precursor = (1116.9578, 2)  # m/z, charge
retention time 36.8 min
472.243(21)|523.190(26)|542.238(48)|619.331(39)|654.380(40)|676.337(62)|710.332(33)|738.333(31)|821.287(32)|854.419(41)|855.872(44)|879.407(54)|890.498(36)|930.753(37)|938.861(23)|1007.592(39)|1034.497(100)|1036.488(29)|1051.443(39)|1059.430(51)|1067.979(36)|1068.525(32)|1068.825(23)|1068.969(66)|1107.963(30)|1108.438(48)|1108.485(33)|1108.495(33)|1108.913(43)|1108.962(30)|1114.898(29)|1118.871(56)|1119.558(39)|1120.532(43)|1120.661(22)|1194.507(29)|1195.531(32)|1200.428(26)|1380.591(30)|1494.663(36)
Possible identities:
1. QNS(ph)LGC(cam)IGEC(cam)GVDSGFEAPR (90%)
Mass error: +1.5 ppm
Share of listed intensity explained: 32%
Bonds covered: 7 of 19
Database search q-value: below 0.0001
Protein's organism: Homo sapiens
Order not shown by the fragments: Q1-L4, G5-I7, G8-E9, G11-S14, E17-R20
Explained peaks: 472.24 y4 | 523.19 b4 | 619.33 y5 | 676.34 y6 | 738.33 y14-H2O²⁺ | 855.87 y16²⁺ | 1034.50 y10 | 1067.98 parent-H3PO4²⁺ | 1107.96 parent-H2O²⁺ | 1108.44 parent-NH3²⁺ | 1194.51 y11 | 1380.59 y13

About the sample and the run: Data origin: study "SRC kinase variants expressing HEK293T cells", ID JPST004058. Origin (species): Homo sapiens. Sample conditions: strain: HEK293T; material: cell lysate; extract: TiO2 phosphopeptide enrichment; genotype: GFP only (control). The enzyme used for digestion was trypsin.